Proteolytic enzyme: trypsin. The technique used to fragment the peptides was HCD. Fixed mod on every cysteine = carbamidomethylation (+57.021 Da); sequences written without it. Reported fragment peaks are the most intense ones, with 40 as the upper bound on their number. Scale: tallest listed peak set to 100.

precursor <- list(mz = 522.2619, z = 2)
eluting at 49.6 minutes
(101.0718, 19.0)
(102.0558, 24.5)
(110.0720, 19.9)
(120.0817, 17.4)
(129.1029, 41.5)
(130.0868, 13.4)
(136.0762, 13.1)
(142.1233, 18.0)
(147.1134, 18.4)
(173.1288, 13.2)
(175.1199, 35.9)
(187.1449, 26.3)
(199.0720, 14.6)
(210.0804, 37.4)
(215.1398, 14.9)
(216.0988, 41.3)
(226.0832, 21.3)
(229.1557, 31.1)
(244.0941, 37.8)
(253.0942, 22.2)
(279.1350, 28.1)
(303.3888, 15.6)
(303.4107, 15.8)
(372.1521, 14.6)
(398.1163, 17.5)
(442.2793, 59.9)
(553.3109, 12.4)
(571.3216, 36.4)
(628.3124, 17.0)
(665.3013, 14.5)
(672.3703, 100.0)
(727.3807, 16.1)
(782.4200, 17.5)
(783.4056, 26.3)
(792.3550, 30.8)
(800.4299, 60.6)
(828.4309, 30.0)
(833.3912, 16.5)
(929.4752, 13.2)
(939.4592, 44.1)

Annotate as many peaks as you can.
101.0718 immonium Q
102.0558 immonium E
216.0988 a2
226.0832 b2-H2O
229.1557 y2
244.0941 b2
372.1521 b3
442.2793 y4
553.3109 y5-H2O
571.3216 y5
672.3703 y6
782.4200 y7-H2O
783.4056 y7-NH3
800.4299 y7
929.4752 y8

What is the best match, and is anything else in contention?
NEQTEGRPL [very strong]

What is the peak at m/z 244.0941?
The signal at m/z 244.0941 is annotated b2: the first 2 residues (NE), charge 1+.

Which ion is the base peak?
The ion observed at m/z 672.3703 is y6. It represents the last 6 residues (TEGRPL), charge 1+.